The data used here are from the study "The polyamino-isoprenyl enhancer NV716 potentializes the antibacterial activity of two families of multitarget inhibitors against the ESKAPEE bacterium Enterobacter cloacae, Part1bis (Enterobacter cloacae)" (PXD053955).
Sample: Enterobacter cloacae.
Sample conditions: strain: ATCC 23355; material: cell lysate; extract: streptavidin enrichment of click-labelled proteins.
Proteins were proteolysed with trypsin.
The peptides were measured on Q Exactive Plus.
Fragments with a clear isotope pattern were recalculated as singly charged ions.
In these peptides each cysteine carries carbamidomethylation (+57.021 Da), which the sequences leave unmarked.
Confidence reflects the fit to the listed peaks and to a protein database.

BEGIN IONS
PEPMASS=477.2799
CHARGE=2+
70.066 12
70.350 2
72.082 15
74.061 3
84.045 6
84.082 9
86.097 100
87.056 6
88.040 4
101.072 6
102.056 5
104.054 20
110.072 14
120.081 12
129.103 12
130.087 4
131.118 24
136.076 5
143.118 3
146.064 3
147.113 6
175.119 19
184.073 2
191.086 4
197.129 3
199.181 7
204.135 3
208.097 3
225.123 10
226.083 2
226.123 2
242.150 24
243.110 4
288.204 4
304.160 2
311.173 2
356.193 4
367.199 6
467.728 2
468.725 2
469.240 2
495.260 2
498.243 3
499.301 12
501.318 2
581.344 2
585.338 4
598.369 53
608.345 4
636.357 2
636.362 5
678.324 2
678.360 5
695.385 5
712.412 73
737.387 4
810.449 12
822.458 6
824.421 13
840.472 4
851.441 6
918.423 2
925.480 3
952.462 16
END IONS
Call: LQNPNVIR
Probability: 99%
Modified residues: none; Error: -0.2 ppm; Cleavages seen: 6 of 7; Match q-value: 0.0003; Residues the ladder does not order: N5-V6
What each peak is: y1 = 175.119; y2 = 288.204; y4 = 501.318; y5 = 598.369; y6 = 712.412; y7 = 840.472; b2 = 242.150; b3 = 356.193; y5-NH3 = 581.344; y6-NH3 = 695.385; b2-NH3 = 225.123; internal-QN = 243.110; internal-PNV = 311.173; immonium P = 70.066; immonium V = 72.082; immonium Q-NH3 = 84.045; immonium L/I = 86.097; immonium N = 87.056; immonium Q = 101.072